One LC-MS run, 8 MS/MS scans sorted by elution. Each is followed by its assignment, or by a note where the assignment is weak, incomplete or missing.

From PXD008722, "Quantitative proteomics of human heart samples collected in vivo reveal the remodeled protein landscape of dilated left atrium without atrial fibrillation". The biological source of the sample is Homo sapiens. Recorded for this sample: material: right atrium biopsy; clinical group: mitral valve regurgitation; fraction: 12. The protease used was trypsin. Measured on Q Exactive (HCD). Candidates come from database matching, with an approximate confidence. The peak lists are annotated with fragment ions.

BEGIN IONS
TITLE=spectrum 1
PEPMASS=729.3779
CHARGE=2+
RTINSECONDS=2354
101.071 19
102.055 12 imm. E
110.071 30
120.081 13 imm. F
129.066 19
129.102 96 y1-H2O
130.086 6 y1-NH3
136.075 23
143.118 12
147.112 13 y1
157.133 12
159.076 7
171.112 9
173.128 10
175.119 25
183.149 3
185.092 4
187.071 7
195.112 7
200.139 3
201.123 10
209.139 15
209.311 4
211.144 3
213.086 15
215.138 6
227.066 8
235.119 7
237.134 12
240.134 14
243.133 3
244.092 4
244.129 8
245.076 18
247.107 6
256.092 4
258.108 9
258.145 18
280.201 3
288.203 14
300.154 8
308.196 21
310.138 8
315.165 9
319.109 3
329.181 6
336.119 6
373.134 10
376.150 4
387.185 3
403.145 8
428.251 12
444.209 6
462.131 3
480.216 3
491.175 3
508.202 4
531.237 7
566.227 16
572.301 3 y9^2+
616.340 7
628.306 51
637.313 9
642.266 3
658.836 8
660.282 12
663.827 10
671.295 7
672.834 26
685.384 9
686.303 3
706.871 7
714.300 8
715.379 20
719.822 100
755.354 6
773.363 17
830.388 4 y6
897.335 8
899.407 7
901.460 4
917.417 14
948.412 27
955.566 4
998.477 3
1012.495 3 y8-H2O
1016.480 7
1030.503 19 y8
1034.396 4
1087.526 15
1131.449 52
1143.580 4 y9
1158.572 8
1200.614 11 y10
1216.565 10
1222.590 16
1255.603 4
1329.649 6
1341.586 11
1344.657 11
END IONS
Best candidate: TRGLTVM[Dioxidation]FEIMK [0.25] / TRGLTVMFEIM[Dioxidation]K [0.10]
These differ only in where the modification sits.

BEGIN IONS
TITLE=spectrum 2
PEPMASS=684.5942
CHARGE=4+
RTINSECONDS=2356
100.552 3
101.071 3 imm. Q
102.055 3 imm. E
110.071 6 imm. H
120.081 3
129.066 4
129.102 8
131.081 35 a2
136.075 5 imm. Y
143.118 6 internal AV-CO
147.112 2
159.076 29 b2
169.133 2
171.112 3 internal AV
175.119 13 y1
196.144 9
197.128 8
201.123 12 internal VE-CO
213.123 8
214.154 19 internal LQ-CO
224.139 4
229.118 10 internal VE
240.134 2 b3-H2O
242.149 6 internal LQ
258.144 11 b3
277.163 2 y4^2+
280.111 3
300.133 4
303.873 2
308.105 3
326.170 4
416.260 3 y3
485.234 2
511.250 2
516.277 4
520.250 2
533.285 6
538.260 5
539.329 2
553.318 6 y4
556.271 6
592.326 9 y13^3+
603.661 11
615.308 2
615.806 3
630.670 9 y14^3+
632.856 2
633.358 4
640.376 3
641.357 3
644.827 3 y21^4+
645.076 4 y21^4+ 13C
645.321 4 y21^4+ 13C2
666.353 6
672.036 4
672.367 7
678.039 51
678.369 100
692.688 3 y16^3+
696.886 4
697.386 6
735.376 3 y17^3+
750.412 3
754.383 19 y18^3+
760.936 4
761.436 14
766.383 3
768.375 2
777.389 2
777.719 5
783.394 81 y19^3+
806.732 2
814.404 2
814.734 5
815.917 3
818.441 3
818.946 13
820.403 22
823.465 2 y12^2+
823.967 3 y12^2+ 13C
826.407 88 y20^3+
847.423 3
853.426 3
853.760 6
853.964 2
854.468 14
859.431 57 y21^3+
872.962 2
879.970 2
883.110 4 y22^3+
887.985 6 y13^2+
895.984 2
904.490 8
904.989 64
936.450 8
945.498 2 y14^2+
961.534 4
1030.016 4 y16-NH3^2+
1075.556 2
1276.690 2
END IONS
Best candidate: SAVESGQADDERVREYYLLHLQR with an M+1 precursor [0.99]
Chemical formula: C117H184N36O40; Cleavages seen: 13 of 22; Residues whose order the peaks leave open: A8-D9, R12-L19, L21-Q22

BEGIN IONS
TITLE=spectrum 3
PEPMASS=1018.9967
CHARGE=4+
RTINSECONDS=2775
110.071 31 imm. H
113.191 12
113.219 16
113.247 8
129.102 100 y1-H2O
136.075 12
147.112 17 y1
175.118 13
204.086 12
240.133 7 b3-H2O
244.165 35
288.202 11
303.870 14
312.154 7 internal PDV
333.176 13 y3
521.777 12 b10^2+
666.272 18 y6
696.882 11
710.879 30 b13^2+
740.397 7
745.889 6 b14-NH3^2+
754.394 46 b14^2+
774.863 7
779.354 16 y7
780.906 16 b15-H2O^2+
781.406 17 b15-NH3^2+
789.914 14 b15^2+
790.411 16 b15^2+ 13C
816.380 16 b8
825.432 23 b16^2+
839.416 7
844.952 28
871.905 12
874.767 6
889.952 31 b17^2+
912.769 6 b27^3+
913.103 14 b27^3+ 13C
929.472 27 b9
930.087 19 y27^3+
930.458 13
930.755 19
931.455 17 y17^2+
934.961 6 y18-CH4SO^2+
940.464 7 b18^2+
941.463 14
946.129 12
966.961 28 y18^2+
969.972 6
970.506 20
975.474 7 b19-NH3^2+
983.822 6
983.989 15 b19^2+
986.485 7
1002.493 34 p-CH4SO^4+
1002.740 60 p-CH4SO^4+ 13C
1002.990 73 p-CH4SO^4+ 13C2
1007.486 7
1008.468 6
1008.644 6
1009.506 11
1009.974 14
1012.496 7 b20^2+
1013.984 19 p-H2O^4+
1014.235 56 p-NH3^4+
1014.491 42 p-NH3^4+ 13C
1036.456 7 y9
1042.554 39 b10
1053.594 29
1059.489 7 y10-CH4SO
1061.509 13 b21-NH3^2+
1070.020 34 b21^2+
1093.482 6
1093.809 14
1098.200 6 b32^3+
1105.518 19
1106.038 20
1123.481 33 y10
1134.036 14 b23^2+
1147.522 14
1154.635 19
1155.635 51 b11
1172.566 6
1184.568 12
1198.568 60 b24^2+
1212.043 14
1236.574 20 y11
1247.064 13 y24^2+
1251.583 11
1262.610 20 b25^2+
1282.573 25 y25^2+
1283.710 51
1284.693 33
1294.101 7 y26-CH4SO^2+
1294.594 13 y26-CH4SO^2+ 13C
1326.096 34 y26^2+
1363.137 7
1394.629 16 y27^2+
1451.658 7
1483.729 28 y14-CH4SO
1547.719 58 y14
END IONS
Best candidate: SVASRGEEILIQHSAAETSGDAGEKPDVLSQELGM[Oxidation]EGEK with an M+2 precursor [0.99]
Chemical formula: C168H276N48O67S; Cleavages seen: 26 of 38; Residues whose order the peaks leave open: S1-E8, P26-D27, Q31-E32, G34-E36, G37-E38

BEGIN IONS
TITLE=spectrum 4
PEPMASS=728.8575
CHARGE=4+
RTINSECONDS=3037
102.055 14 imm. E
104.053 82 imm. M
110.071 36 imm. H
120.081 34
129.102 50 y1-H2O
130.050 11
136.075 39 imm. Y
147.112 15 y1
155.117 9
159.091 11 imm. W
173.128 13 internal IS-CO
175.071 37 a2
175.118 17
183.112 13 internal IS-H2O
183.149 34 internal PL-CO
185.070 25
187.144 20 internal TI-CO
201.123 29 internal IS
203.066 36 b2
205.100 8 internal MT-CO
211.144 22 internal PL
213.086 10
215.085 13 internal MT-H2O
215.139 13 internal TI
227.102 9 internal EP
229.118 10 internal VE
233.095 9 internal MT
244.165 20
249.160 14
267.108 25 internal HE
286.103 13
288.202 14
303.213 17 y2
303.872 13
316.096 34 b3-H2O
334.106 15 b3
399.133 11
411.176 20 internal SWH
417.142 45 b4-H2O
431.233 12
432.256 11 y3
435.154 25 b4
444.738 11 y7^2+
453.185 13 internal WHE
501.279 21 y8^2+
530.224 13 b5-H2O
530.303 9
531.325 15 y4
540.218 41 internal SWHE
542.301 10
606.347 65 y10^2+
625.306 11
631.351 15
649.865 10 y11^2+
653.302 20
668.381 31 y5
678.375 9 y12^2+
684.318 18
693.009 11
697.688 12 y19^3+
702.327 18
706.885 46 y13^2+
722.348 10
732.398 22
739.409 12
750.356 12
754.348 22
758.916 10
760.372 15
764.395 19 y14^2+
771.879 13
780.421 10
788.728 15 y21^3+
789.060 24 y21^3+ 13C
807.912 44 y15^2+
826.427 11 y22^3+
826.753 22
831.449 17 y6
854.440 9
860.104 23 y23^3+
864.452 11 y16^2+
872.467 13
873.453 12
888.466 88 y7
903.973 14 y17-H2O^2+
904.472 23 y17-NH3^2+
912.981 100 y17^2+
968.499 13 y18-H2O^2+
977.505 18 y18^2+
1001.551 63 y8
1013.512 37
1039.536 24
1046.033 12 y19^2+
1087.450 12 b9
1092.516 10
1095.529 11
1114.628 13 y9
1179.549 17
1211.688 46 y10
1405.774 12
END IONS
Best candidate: DSMTISWHEPLSDGGSPILGYHVERK with an M+1 precursor [0.99]
Chemical formula: C128H195N35O41S; Cleavages seen: 23 of 25; Residues whose order the peaks leave open: D1-S2, S6-W7

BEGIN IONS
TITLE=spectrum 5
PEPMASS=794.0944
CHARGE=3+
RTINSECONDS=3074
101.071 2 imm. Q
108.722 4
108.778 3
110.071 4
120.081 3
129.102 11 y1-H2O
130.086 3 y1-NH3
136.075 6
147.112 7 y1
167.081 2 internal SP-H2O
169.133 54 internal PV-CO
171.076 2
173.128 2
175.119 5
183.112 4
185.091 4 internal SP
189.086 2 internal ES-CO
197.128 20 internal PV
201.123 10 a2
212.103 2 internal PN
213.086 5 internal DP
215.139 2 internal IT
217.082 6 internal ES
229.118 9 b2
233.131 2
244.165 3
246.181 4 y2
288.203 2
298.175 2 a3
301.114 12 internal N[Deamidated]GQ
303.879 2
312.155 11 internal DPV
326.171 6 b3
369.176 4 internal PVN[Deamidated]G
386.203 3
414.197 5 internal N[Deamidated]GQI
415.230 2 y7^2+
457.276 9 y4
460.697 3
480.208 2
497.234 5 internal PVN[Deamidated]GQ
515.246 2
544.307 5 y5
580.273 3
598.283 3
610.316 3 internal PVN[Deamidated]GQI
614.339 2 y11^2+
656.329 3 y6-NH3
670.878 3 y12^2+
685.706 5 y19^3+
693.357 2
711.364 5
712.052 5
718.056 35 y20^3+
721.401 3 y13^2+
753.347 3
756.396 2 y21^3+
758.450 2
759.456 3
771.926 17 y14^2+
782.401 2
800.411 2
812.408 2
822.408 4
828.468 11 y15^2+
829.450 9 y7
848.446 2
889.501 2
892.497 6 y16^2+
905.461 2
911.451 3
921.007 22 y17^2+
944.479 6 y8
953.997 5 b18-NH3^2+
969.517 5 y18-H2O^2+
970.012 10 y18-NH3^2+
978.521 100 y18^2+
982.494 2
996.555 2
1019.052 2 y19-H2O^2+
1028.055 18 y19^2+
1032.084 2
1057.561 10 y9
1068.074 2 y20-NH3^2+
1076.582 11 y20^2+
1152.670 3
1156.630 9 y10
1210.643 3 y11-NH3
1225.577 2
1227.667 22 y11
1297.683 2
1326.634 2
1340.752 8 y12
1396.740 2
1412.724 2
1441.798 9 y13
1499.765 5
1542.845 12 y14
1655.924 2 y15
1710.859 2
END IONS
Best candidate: IDPVN[Deamidated]GQITTIAVLDRESPNVK [0.99]
Chemical formula: C103H174N28O36; Cleavages seen: 19 of 21; Residues whose order the peaks leave open: R16-E17, P19-N20

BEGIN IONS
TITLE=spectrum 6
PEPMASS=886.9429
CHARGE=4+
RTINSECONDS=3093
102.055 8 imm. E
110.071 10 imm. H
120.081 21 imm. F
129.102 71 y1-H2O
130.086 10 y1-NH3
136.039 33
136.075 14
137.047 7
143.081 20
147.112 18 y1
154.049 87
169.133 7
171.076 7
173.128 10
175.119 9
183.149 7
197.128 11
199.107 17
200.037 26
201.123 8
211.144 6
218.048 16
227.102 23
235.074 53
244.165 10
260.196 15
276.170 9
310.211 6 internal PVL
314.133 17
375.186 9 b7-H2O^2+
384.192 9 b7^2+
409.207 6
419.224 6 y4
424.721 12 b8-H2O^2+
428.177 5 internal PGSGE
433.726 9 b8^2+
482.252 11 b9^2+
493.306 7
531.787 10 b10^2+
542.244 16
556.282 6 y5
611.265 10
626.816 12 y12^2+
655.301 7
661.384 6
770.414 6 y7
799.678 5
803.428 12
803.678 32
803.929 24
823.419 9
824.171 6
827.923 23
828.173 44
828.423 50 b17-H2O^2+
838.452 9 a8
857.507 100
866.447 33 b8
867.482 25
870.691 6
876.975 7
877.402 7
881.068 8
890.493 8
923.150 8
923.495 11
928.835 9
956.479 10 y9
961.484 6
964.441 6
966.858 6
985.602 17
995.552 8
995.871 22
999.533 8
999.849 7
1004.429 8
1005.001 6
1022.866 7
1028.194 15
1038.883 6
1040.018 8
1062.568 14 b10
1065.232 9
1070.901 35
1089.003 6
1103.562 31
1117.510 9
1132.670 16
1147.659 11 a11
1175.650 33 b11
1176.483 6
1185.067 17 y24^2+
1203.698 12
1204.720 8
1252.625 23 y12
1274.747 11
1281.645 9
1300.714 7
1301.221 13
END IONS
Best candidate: RSHGLESVPVLPGSGEAGVSFDLPAQADTLHSANK with an M+1 precursor [0.90]
Chemical formula: C153H243N45O52; Cleavages seen: 11 of 34; Residues whose order the peaks leave open: R1-S7, P12-L23, P24-Q26, A27-D28, T29-L30, S32-N34

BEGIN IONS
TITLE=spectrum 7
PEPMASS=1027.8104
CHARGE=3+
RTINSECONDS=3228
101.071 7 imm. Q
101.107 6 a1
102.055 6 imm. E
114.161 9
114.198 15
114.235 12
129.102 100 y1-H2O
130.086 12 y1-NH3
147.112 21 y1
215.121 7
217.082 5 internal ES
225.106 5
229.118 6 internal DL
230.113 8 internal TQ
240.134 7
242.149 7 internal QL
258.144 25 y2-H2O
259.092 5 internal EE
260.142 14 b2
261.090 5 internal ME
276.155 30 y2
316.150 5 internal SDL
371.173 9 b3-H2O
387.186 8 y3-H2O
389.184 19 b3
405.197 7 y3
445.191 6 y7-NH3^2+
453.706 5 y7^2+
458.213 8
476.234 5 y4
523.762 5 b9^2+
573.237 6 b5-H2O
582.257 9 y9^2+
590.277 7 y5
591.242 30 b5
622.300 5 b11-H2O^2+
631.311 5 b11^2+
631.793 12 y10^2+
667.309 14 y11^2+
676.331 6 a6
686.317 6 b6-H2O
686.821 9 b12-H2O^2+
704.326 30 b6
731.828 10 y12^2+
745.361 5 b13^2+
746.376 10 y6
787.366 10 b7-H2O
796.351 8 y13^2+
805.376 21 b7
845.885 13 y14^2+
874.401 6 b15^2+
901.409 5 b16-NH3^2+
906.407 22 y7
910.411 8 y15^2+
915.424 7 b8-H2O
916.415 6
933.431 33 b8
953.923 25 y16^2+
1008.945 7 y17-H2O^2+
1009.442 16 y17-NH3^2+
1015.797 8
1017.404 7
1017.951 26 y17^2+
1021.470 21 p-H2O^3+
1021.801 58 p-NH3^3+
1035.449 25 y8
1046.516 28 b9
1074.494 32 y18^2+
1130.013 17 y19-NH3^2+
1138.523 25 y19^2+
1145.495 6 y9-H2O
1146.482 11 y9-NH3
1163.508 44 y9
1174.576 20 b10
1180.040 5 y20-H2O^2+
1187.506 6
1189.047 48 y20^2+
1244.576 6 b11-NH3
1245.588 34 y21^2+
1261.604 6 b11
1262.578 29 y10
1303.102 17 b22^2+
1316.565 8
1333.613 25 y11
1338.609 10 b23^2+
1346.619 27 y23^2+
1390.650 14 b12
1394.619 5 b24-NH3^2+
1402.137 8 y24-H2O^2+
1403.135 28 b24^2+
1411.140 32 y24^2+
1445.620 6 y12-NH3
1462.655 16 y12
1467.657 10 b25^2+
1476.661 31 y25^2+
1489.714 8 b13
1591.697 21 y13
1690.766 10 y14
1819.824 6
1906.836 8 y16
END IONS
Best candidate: KMESDLTQLQSEVEEAVQEC[Carbamidomethyl]RNAEEK with an M+1 precursor [0.99]
Chemical formula: C124H206N36O51S2; Cleavages seen: 24 of 25; Residues whose order the peaks leave open: S4-D5

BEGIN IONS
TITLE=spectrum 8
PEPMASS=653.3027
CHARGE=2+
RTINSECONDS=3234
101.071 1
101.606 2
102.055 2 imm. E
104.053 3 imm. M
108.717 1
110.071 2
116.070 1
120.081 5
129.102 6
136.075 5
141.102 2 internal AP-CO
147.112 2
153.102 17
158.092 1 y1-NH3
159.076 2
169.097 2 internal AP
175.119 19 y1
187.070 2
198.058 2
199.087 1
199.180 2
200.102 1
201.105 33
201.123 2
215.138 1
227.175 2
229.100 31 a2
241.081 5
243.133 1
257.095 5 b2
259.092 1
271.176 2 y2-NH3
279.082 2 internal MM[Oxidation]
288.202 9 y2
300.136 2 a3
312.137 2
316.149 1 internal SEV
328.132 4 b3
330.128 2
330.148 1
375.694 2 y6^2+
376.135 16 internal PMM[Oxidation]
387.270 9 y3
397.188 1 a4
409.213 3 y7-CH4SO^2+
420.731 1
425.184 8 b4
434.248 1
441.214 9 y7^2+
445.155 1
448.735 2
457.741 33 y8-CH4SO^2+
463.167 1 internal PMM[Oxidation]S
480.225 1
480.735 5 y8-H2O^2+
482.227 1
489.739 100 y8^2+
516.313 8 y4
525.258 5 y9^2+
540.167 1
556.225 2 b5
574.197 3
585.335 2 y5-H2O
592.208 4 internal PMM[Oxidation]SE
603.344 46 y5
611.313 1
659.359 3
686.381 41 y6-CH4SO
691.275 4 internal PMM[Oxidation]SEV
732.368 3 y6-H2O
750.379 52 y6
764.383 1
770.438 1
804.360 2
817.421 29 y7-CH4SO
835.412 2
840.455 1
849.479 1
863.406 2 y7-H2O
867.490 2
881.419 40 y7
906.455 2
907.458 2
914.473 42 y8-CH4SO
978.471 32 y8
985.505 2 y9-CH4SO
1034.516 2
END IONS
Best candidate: C[Pyro-carbamidomethyl]LAPMM[Oxidation]SEVIR [0.75]